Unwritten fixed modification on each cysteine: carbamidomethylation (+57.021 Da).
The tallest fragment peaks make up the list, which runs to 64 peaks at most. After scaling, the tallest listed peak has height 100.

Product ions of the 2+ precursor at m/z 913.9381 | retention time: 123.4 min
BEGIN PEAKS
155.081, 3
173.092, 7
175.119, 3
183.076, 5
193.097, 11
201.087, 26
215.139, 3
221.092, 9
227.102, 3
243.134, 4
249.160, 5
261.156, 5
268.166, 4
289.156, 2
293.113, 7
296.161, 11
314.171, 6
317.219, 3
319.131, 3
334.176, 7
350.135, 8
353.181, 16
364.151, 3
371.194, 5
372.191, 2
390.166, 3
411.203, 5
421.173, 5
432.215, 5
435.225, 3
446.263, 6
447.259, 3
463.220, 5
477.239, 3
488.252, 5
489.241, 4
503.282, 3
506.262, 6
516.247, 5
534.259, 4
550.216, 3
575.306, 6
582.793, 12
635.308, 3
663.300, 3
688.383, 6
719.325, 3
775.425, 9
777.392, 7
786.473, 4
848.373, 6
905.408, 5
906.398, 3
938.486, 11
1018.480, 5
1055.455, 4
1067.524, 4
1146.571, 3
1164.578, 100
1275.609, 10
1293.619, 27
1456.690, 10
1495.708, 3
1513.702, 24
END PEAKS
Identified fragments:
| m/z | ion |
|---|---|
| 317.22 | y3 |
| 446.26 | y4 |
| 575.31 | y5 |
| 688.38 | y6 |
| 775.43 | y7 |
| 938.49 | y8 |
| 1067.52 | y9 |
| 1164.58 | y10 |
| 582.79 | y10(2+) |
| 1293.62 | y11 |
| 1456.69 | y12 |
| 1513.70 | y13 |
| 201.09 | b2 |
| 314.17 | b3 |
| 371.19 | b4 |
| 534.26 | b5 |
| 663.30 | b6 |
| 1146.57 | y10-18 |
| 1275.61 | y11-18 |
| 1495.71 | y13-18 |
| 183.08 | b2-18 |
| 296.16 | b3-18 |
| 353.18 | b4-18 |
| 516.25 | b5-18 |
| 173.09 | a2 |
| 506.26 | a5 |
| 635.31 | a6 |
| 193.10 | internal GY-28 |
| 215.14 | internal LE-28 |
| 221.09 | internal GY |
| 227.10 | internal EP |
| 243.13 | internal LE |
| 293.11 | internal YE |
| 334.18 | internal LGY |
| 350.14 | internal GYE |
| 390.17 | internal YEP |
| 463.22 | internal LGYE |
| 719.33 | internal PEYSLE |
ID: EALGYEPEYSLEEGIK
Reliability: very strong
PTMs: none; Explained intensity: 80%; Bond coverage: 12 of 15; Neutral mass: 1825.862 Da; Order not shown by the fragments: E1-A2, G14-K16

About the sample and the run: The biological source of the sample is Aquifex aeolicus. Conditions of this sample: strain: VF5; material: cells; medium: SME mineral medium with thiosulfate under H2/CO2; time: late exponential phase; extract: total protein extract (5% SDS), S-Trap digestion. Digestion enzyme: trypsin. The fragmentation method was HCD, and the measurements were made on Q Exactive.